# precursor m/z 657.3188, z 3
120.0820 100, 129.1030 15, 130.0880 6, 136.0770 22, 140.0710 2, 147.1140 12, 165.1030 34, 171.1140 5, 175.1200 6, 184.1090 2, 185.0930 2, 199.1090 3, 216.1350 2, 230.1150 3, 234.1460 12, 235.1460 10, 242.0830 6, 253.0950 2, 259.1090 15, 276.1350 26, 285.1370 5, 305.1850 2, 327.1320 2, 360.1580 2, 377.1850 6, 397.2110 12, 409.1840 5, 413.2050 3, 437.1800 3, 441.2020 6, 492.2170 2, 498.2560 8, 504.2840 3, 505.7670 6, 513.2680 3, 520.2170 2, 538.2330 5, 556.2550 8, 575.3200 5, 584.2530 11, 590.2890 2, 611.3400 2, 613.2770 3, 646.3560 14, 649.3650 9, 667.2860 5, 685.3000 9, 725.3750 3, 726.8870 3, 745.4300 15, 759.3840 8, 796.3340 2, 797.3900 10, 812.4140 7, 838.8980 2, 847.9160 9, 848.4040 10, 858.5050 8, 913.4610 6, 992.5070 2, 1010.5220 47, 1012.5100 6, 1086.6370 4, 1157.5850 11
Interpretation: FQTPSDHFPTSNLTYSK
P(correct): 0.99
Next best: none in contention
Modifications: none
Precursor error: +6.5 ppm
Cleavages seen: 12 of 16
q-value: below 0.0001
Residues the ladder does not order: F1-Q2, P4-H7
Peaks accounted for:
147.1140: y1
234.1460: y2
397.2110: y3
199.1090: y3++
498.2560: y4
611.3400: y5
725.3750: y6
812.4140: y7
913.4610: y8
1010.5220: y9
505.7670: y9++
1157.5850: y10
797.3900: y14++
847.9160: y15++
276.1350: b2
377.1850: b3
129.1030: y1-H2O
130.0880: y1-NH3
216.1350: y2-H2O
992.5070: y9-H2O
838.8980: y15-H2O++
259.1090: b2-NH3
360.1580: b3-NH3
796.3340: b7-NH3
185.0930: PS internal
230.1150: QT internal
253.0950: DH internal
285.1370: HF internal
437.1800: PSDH internal
513.2680: PTSNL internal
584.2530: PSDHF internal
120.0820: imm F
136.0770: imm Y

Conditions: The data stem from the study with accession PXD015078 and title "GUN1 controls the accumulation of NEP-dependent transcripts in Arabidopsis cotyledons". Sample source (organism): Arabidopsis thaliana. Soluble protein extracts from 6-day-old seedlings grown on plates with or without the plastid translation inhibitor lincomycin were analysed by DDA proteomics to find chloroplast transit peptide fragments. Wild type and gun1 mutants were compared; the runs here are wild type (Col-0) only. The sample: strain: Col-0; genotype: wild type; material: seedlings (cotyledons); treatment: lincomycin; time: 6 days after sowing; extract: soluble protein fraction. The protein sample was treated with trypsin for digestion. Run on Q Exactive.